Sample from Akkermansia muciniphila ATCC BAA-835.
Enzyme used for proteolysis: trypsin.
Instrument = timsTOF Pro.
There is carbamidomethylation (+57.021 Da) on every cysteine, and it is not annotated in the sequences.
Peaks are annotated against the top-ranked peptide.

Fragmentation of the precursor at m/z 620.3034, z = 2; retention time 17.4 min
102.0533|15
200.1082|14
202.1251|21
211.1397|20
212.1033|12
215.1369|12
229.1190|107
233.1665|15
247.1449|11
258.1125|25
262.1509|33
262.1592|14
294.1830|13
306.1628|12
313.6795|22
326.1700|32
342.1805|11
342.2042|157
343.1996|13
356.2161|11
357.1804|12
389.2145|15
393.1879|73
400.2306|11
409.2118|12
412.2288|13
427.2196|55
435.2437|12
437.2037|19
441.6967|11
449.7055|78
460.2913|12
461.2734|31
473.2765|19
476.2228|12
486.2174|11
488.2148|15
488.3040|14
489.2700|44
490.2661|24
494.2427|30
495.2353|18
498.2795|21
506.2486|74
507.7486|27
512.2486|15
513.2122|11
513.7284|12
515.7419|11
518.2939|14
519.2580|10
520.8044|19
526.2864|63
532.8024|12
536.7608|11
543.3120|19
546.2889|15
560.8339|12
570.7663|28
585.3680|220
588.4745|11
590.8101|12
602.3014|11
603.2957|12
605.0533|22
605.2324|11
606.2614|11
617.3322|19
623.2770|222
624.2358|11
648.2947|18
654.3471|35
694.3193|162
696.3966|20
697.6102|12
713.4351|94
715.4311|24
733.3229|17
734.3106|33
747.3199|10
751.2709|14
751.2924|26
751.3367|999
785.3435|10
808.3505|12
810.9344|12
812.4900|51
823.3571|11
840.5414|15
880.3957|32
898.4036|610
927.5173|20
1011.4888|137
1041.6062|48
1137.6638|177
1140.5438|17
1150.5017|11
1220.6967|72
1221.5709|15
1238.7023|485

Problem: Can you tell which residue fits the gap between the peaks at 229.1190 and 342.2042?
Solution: Gap of 113.0852 observed, consistent with residue mass 113.0841 for leucine or isoleucine (L/I).

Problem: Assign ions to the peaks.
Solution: [(306.1628, "y2 +MR"), (393.1879, "y3 +S"), (494.2427, "y4 +T"), (623.2770, "y5 +E"), (694.3193, "y6 +A"), (751.3367, "y7 +G"), (898.4036, "y8 +F"), (449.7055, "y8++"), (1011.4888, "y9 +L"), (506.2486, "y9++"), (1140.5438, "y10 +E"), (570.7663, "y10++"), (229.1190, "b2 +VE"), (342.2042, "b3 +L"), (489.2700, "b4 +F"), (546.2889, "b5 +G"), (617.3322, "b6 +A"), (476.2228, "y4-H2O"), (606.2614, "y5-NH3"), (733.3229, "y7-H2O"), (734.3106, "y7-NH3"), (880.3957, "y8-H2O"), (461.2734, "a4"), (518.2939, "a5"), (389.2145, "int(LFGA)"), (102.0533, "immonium E")]

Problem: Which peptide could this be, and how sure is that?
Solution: VELFGAETSMR
Confidence in the match: almost certain, 99%
Likely co-fragmented peptide: TPLDVQPIISR, 2+, precursor 619.86. Ions: y2 262.1509, b4 427.2196, b5 526.2864, y5 585.3680, b6 654.3471, y8 927.5173, y10 1137.6638